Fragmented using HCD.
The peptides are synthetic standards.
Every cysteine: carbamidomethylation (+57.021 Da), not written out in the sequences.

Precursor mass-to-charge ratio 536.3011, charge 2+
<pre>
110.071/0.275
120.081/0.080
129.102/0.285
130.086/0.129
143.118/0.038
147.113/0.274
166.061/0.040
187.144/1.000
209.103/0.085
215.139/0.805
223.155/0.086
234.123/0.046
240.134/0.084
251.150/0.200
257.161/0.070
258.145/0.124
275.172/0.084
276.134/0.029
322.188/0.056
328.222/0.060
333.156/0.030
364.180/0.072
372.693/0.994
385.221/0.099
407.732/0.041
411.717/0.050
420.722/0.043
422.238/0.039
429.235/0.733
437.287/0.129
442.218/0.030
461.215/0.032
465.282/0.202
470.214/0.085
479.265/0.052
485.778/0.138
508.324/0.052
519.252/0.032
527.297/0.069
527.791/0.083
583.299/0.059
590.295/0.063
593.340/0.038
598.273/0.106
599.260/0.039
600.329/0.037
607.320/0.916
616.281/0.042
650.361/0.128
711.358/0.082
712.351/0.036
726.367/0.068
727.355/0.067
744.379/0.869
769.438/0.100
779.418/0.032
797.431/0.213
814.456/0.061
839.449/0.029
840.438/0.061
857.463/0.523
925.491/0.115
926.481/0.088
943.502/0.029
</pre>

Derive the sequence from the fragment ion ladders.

With m/z 536.3011 and charge 2+, the precursor has a neutral mass of 1070.588 Da.

Reading the y ions from the C-terminus, with water plus a proton (19.018) as the start:
y1 147.113: +128.095 = K
y2 275.172: +128.059 = Q
y3 422.238: +147.066 = F
y4 479.265: +57.027 = G
y 607.320: +128.055 = possibly Q, or A + G
y 744.379: +137.059 = H
y 857.463: +113.084 = L/I
From the last y ion to the intact peptide (MH+): 214.13 = possibly L/I + T

Reading from the N-terminal end, the b series starts at a proton (1.007):
b2 215.139: +214.132 = possibly L/I + T
b3 328.222: +113.083 = L/I
b4 465.282: +137.060 = H
b 593.340: +128.058 = possibly Q, or A + G
b 650.361: +57.021 = G
b 797.431: +147.070 = F
b 925.491: +128.060 = Q
Step from the final b ion to the whole peptide (MH+ - H2O): 128.09 = K

From these steps alone: <214.132>LH<128.058>GFQK. Read L as L or I.

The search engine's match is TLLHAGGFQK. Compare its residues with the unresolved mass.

The gap of 214.132 is TL, calculated 214.132.
The gap of 128.058 is AG, calculated 128.059.
Its calculated mass is 1070.587 Da, and the precursor gives 1070.588.

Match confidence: 99%
Fragment matches: 187.144 [a2], 372.693 [y7^2], 607.320 [y6], 744.379 [y7], 215.139 [b2], 429.235 [y8^2], 857.463 [y8], 129.102 [y1-H2O], 110.071 [imm H], 147.113 [y1], 797.431 [b8], 465.282 [b4], 251.150 [internal LH], 485.778 [y9^2], 130.086 [y1-NH3], 437.287 [a4], 650.361 [b7], 258.145 [y2-NH3], 925.491 [b9], 769.438 [a8], 223.155 [internal LH-CO], 209.103 [internal HA], 275.172 [y2], 527.791 [parent-NH3^2], 120.081 [imm F], 364.180 [y7-NH3^2], 257.161 [y2-H2O], 527.297 [parent-H2O^2], 727.355 [y7-NH3], 590.295 [y6-NH3], 840.438 [y8-NH3], 328.222 [b3], 322.188 [internal LHA], 479.265 [y4], 420.722 [y8-NH3^2], 422.238 [y3], 593.340 [b6], 779.418 [b8-H2O], 519.252 [y5-NH3], 333.156 [internal GFQ], 276.134 [internal FQ]